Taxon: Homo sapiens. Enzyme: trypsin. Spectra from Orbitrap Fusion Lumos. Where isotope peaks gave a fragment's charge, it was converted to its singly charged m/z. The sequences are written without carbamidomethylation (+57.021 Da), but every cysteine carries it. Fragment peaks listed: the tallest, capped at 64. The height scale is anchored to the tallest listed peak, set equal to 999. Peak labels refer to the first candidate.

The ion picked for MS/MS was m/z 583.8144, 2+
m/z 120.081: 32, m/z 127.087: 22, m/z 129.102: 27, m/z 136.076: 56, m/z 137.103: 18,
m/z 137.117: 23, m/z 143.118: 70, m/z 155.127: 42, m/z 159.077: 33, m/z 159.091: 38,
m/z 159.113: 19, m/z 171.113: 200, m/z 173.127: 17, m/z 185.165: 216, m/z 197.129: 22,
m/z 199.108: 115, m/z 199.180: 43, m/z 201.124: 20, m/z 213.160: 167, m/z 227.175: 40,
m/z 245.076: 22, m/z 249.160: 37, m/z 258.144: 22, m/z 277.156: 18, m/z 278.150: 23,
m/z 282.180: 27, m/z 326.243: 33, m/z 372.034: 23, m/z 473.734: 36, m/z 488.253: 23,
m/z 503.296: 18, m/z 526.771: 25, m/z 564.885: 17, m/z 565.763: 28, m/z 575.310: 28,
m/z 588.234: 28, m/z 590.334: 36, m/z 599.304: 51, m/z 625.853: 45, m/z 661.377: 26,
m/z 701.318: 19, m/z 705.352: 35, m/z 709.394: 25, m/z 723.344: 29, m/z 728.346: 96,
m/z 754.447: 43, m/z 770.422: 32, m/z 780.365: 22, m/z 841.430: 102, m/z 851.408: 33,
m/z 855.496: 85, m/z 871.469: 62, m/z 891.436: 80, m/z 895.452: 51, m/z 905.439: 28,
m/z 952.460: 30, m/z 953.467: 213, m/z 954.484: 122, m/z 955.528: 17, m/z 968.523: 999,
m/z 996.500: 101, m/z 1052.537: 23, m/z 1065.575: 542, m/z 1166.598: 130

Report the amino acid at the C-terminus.
Lysine (K)

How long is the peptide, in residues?
Residues: 10.

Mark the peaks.
y1 = 155.127; y6 = 770.422; y7 = 871.469; y8 = 968.523; y9 = 1065.575; b2 = 199.108; y1-18 = 137.117; b3-18 = 278.150; a2 = 171.113; IL-28 internal = 199.180; IL internal = 227.175; PTMEE internal = 588.234; PTMEEI internal = 701.318

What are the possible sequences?
TPPTMEEILK(+8.01) - 99%

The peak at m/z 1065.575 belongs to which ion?
The peak at m/z 1065.575 is y9: the last 9 residues (PPTMEEILK), charge 1+.

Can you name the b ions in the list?
b2.

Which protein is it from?
NADH dehydrogenase [ubiquinone] 1 alpha subcomplex assembly factor 2 (NDUFAF2, Q8N183), residues 81 to 90.